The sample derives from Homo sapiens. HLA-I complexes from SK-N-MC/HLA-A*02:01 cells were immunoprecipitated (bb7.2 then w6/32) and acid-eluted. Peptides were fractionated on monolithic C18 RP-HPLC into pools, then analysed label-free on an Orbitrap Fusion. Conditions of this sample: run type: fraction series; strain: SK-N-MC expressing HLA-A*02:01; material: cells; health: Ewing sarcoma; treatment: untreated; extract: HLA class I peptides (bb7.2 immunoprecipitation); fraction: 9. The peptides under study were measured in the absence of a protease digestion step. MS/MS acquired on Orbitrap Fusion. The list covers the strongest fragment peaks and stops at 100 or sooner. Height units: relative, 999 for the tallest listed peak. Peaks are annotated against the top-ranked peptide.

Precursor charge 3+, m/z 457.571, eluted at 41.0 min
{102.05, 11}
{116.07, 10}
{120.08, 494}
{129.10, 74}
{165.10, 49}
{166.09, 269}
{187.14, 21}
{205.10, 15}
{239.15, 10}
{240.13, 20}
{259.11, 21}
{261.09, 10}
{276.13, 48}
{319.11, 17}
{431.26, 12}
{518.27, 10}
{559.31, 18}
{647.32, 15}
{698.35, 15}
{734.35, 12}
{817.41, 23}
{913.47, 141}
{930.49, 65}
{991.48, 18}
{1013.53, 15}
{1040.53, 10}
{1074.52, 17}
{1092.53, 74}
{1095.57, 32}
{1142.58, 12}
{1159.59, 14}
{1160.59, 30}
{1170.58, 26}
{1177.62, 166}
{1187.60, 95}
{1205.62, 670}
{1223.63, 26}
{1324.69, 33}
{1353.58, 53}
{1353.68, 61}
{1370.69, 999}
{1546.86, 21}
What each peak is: 1370.69 p, 1205.62 b10, 120.08 immonium F, 166.09 y1, 1177.62 a10, 1187.60 b10-18, 1092.53 b9, 276.13 b2, 1095.57 y9, 1223.63 y10, 259.11 b2-17, 991.48 b8, 1074.52 b9-18, 647.32 b5, 734.35 b6, 102.05 immonium E, 518.27 b4
Peptide call: FQKNESKETLF
ID confidence: high, 99%
Molecular formula: C62H95N15O20
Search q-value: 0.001
Species: Homo sapiens
Measured neutral mass: 1369.691 Da